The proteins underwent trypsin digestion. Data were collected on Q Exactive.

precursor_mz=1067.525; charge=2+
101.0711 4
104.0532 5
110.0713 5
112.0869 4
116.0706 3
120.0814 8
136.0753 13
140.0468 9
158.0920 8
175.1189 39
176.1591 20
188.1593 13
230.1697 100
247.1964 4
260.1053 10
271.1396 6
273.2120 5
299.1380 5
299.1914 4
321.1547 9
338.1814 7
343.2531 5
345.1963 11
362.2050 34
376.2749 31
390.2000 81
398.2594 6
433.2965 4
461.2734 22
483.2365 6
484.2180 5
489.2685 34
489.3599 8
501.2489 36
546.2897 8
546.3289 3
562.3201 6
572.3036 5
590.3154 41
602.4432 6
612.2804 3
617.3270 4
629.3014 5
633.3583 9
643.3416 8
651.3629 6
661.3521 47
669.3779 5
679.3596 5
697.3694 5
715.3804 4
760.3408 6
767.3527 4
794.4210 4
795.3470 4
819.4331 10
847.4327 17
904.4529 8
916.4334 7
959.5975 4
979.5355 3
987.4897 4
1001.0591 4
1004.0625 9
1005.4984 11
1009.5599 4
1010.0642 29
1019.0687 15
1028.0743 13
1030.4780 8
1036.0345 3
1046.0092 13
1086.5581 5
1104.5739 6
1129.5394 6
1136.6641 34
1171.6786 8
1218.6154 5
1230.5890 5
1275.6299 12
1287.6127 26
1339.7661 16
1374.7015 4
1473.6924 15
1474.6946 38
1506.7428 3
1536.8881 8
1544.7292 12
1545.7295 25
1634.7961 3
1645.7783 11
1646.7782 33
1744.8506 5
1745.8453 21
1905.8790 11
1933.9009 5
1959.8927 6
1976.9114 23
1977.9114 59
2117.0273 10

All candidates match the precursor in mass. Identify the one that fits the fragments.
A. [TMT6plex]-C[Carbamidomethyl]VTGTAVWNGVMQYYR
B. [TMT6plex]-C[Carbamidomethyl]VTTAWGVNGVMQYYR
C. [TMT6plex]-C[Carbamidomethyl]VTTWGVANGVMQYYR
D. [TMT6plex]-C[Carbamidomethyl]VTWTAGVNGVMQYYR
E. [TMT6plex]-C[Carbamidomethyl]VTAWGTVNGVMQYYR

Answer: E

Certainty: high
Assigned peaks:
| m/z | ion |
|---|---|
| 230.1697 | tag ion |
| 390.2000 | b1 |
| 661.3521 | b4 |
| 590.3154 | b3 |
| 175.1189 | y1 |
| 501.2489 | y3 |
| 362.2050 | a1 |
| 489.2685 | b2 |
| 1287.6127 | y11 |
| 461.2734 | a2 |
| 847.4327 | b5 |
| 1473.6924 | y12 |
| 136.0753 | Y immonium |
| 1275.6299 | b10 |
| 1544.7292 | y13 |
| 1645.7783 | y14 |
| 1005.4984 | b7 |
| 819.4331 | a5 |
| 260.1053 | internal MQ |
| 633.3583 | a4 |
| 321.1547 | y2-17 |
| 158.0920 | y1-17 |
| 1030.4780 | y8 |
| 643.3416 | b4-18 |
| 904.4529 | b6 |
| 916.4334 | y7 |
| 338.1814 | y2 |
| 760.3408 | y5 |
| 483.2365 | y3-18 |
| 1129.5394 | y9 |
| 1104.5739 | b8 |
| 562.3201 | a3 |
| 271.1396 | internal VNG |
| 1218.6154 | b9 |
| 1230.5890 | y10 |
| 629.3014 | y4 |
| 1744.8506 | y15 |
| 572.3036 | b3-18 |
| 1086.5581 | b8-18 |
| 484.2180 | y3-17 |
| 104.0532 | M immonium |
| 112.0869 | R-17 immonium |
| 987.4897 | b7-18 |
| 101.0711 | Q immonium |
| 1374.7015 | b11 |
| 612.2804 | y4-17 |